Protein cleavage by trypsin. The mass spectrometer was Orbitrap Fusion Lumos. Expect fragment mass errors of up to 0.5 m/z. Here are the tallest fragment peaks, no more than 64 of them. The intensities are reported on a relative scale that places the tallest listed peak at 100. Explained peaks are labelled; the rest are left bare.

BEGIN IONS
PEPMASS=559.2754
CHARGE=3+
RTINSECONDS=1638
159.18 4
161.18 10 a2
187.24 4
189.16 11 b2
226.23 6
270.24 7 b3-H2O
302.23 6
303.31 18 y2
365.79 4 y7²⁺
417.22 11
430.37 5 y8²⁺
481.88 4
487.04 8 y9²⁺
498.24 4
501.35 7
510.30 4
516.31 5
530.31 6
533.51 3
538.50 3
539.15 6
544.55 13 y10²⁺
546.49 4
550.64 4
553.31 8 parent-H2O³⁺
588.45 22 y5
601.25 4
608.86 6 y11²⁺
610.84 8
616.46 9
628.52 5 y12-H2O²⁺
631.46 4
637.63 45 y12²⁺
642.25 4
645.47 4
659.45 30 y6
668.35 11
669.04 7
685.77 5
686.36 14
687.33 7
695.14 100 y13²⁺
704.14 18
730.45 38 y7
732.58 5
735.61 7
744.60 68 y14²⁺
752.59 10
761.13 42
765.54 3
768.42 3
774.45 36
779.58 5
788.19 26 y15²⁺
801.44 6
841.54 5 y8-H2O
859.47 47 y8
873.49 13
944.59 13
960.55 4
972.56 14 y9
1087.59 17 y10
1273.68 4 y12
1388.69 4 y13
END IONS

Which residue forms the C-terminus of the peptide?
R, arginine.

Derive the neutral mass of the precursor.
1674.804 Da, obtained as 3 × (m/z − 1.00728).

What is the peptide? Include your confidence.
TSVDGEDIEAAGLDKR
Reliability: firm, 99%
Next best: none in contention